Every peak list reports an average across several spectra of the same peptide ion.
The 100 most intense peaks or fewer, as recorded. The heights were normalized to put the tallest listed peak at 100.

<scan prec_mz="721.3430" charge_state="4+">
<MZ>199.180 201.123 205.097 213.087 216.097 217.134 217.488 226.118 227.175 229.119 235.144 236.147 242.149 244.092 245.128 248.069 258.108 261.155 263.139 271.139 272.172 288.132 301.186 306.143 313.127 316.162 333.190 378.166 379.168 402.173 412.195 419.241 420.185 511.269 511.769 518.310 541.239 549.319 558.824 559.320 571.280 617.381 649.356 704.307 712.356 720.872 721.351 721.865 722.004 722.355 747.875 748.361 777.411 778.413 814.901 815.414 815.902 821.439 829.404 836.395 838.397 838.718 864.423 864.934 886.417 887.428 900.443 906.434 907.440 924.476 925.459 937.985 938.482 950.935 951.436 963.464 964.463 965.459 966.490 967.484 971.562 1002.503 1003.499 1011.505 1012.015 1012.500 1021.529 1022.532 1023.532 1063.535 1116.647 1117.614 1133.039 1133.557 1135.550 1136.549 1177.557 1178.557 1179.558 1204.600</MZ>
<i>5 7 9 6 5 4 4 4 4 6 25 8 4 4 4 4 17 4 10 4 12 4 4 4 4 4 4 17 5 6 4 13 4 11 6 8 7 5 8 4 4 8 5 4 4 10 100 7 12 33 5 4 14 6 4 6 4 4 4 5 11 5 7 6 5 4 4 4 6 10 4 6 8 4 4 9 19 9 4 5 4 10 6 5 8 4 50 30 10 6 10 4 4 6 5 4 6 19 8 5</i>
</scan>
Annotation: 333.19 = y2 +WK; 814.90 = y13 2+; 864.42 = y14 2+ +V; 937.99 = y15 2+ +F; 1011.51 = y16 2+ +F; 1133.04 = y18 2+ +DQ; 258.11 = b3 +DAA; 316.16 = y2-NH3; 1204.60 = y10-NH3; 1002.50 = y16-H2O 2+; 815.41 = y13 2+ isotope; 815.90 = y13 2+ 2nd isotope; 864.93 = y14 2+ isotope; 938.48 = y15 2+ isotope; 1012.02 = y16 2+ isotope; 1012.50 = y16 2+ 2nd isotope; 1133.56 = y18 2+ isotope
Putative peptide: DAALSC[+57.0215]DQFFVNHRWLGGM[+15.9949]LTNWK
Confidence: leaning, 80%
Runners-up: DAALSC[+57.0215]DQFFVNHRW[+15.9949]LGGMLTNWK - doubtful, 10%
Same sequence; the site is what is uncertain.
From protein: Small ribosomal subunit protein uS2 (rpsB, P0A7V0); Protein positions: 82-105

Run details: The analysed material came from Escherichia coli. Peptide fragmentation: HCD.